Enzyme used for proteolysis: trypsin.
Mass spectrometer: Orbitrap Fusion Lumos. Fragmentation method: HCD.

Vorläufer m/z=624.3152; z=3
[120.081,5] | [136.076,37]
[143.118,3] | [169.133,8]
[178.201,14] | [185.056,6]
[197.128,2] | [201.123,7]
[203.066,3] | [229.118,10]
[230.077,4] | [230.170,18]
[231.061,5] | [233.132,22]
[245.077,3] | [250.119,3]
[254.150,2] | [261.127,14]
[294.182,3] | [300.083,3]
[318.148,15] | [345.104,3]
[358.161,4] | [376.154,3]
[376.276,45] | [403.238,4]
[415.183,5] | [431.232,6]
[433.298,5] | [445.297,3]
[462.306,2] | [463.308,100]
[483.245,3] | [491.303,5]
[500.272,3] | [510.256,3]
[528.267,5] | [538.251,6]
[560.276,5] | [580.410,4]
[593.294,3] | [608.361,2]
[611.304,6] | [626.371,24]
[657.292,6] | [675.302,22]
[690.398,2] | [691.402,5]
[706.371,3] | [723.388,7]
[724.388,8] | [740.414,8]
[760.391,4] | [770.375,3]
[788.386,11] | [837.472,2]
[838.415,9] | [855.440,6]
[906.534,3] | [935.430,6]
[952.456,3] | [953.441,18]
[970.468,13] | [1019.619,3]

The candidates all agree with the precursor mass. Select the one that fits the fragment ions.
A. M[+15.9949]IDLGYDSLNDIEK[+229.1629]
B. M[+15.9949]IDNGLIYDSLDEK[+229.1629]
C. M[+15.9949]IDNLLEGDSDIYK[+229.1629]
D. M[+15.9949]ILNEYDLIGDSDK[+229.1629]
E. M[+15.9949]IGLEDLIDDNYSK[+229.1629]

Best fit: E
b and y ions matched: 3 for A, 3 for B, 3 for C, 3 for D and 12 for E.

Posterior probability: 0.99
Peak annotations:
- y2, 463.308
- y1, 376.276
- Y immonium, 136.076
- y3, 626.371
- a2, 233.132
- b6, 675.302
- y6-NH3, 953.441
- intact tag, 230.170
- b3, 318.148
- b2, 261.127
- y6, 970.468
- b7, 788.386
- internal DL, 229.118
- y5-NH3, 838.415
- b7-CH4SO, 724.388
- y4, 740.414
- internal DL-CO, 201.123
- y4-NH3, 723.388
- y5, 855.440
- b4, 431.232
- b6-CH4SO, 611.304
- b6-H2O, 657.292
- b5, 560.276
- internal GLED, 415.183
- internal DD, 231.061
- internal LED, 358.161
- a4, 403.238
- a7, 760.391
- internal DN, 230.077
- internal DDN, 345.104
- internal DD-CO, 203.066
- b7-H2O, 770.375
- y6-H2O, 952.456
- internal ED, 245.077
- y2-H2O, 445.297
- b3-CH4SO, 254.150
- b2-CH4SO, 197.128
- y3-H2O, 608.361
- b8-CH4SO, 837.472